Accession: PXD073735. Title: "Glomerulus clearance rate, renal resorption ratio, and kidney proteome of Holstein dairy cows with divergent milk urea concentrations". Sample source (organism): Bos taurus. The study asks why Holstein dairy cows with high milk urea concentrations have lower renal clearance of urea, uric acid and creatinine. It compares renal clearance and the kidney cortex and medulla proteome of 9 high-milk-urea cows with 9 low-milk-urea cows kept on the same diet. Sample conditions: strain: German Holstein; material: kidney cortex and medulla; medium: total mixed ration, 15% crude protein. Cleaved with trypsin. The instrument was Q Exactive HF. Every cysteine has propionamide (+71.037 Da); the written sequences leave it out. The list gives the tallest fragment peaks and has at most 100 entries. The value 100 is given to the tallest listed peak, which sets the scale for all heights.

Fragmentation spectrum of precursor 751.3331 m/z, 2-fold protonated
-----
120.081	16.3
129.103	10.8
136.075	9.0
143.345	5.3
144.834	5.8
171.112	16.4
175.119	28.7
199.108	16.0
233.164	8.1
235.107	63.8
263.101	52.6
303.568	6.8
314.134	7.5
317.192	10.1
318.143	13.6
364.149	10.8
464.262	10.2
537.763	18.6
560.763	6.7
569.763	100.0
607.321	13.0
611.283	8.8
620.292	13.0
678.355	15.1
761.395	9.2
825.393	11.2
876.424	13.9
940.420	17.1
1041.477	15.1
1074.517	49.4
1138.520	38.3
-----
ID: DFTPTDM[+15.9949]AE[+14.0157]FAAR (90%)
Mass error: -2.6 ppm
Explained intensity: 88%
Backbone bonds with an ion: 9 of 12
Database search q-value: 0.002
Protein: 3-ketoacyl-CoA thiolase, mitochondrial (ACAA2, Q3T0R7)
Protein's organism: Bos taurus
Neutral mass: 1500.652 Da
Assignments: 569.763 is y(10)(2+) | 235.107 is a(2) | 263.101 is b(2) | 1074.517 is y(10)-CH4SO | 1138.520 is y(10) | 175.119 is y(1) | 537.763 is y(10)-CH4SO(2+) | 940.420 is y(8) | 171.112 is int(TP-CO) | 120.081 is imm F | 199.108 is int(TP) | 678.355 is y(6) | 876.424 is y(8)-CH4SO | 607.321 is y(5) | 620.292 is y(11)(2+) | 825.393 is y(7) | 364.149 is b(3) | 464.262 is y(4) | 317.192 is y(3) | 761.395 is y(7)-CH4SO | 611.283 is y(11)-H2O(2+) | 314.134 is int(PTD) | 560.763 is y(10)-H2O(2+)